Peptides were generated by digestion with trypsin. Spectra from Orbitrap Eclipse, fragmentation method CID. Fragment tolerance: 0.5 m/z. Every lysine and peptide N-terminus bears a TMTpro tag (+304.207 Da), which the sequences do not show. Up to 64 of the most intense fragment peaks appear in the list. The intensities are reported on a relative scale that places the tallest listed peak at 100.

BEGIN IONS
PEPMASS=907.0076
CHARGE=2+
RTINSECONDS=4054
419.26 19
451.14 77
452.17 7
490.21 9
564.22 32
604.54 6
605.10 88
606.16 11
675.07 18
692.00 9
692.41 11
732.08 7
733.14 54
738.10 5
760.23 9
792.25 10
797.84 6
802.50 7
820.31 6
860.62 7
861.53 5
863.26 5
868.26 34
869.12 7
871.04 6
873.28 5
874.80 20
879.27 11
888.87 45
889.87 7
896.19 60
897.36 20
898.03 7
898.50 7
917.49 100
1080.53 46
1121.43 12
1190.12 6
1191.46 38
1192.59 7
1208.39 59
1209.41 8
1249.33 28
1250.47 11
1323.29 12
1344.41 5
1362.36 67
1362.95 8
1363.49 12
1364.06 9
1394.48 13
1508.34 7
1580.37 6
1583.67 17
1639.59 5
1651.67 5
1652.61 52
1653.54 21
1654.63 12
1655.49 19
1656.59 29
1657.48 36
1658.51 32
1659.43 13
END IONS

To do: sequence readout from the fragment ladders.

Precursor m/z = 907.0076, charge = 2+, neutral mass = 1812.001 Da.

The y series goes from the C-terminus, and its starting value is water plus a proton (19.018):
y1 451.14: +432.12 = K(+304.21)
y2 564.22: +113.08 = L/I
y3 692.41: +128.19 = Q
y4 820.31: +127.90 = Q
y5 917.49: +97.18 = P
y6 1080.53: +163.04 = Y
y7 1208.39: +127.86 = Q
y8 1323.29: +114.90 = D
y9 1394.48: +71.19 = A
Beyond the last y ion, up to the whole peptide (MH+): 418.53 = N with the terminal +304.21

Beginning at a proton (1.007), read the b ions from the N-terminus:
b1 419.26: +418.25 = N with the terminal +304.21
b2 490.21: +70.95 = A
b3 605.10: +114.89 = D
b4 733.14: +128.04 = Q
b5 896.19: +163.05 = Y
b7 1121.43: +225.24 = possibly P + Q (order not shown)
b8 1249.33: +127.90 = Q
b9 1362.36: +113.03 = L/I
From: last b ion; to: whole peptide (MH+ - H2O); difference: 432.64 = K(+304.21)

The spectrum matches NADQYPQQIK, whose calculated mass is 1812.003 Da. These steps cannot tell L from I.

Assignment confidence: 99%
Assigned peaks: 419.26 [b1] | 451.14 [y1] | 452.17 [y1 iso1] | 490.21 [b2] | 564.22 [y2] | 604.54 [y7++] | 605.10 [b3] | 606.16 [b3 iso1] | 692.41 [y3] | 733.14 [b4] | 820.31 [y4] | 879.27 [b5-NH3] | 896.19 [b5] | 897.36 [b5 iso1] | 898.03 [prec-H2O++] | 917.49 [y5] | 1080.53 [y6] | 1121.43 [b7] | 1208.39 [y7] | 1209.41 [y7 iso1] | 1249.33 [b8] | 1250.47 [b8 iso1] | 1323.29 [y8] | 1344.41 [b9-H2O] | 1362.36 [b9] | 1394.48 [y9]